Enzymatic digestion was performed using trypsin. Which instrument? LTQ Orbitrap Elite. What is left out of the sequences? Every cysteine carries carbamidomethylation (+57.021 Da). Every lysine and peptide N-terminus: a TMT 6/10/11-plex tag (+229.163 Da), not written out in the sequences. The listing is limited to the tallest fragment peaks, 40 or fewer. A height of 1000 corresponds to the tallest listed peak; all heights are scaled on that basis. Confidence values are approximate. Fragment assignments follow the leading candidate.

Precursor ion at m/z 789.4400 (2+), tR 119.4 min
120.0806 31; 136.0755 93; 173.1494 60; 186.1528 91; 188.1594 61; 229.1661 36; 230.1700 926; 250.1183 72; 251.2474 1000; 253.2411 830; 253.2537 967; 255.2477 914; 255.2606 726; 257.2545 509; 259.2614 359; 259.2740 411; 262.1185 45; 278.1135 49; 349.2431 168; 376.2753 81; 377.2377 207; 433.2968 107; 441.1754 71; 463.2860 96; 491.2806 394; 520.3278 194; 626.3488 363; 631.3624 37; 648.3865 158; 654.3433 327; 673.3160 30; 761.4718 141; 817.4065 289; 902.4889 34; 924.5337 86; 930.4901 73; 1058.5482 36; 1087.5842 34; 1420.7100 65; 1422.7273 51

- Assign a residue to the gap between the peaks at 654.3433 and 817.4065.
  The interval measures 163.0632 and matches tyrosine (Y), residue mass 163.0633.

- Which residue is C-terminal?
  Lysine, symbol K.

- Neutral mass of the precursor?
  Using (m/z − 1.00728) × 2, the mass is 1576.865 Da.

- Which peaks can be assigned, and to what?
  - 376.28: y1 +K
- 433.30: y2 +G
- 520.33: y3 +S
- 648.39: y4 +Q
- 761.47: y5 +L
- 924.53: y6 +Y
- 377.24: b1 +F
- 491.28: b2 +N
- 654.34: b3 +Y
- 817.41: b4 +Y
- 930.49: b5 +L
- 1058.55: b6 +Q
- 631.36: y4-NH3
- 349.24: a1
- 463.29: a2
- 626.35: a3
- 441.18: int. NYY
- 120.08: imm(F)
- 136.08: imm(Y)
- 230.17: tag ion

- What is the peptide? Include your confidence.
  1. FNYYLQSGK	near certain

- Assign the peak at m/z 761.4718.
  The ion y5 accounts for m/z 761.4718: the last 5 residues (LQSGK), charge 1+.

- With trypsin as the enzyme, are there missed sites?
  No.

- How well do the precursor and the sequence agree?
  Using the theoretical m/z of 789.4400, one obtains an error of 0.0 ppm.

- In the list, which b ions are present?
  b1, b2, b3, b4, b5 and b6.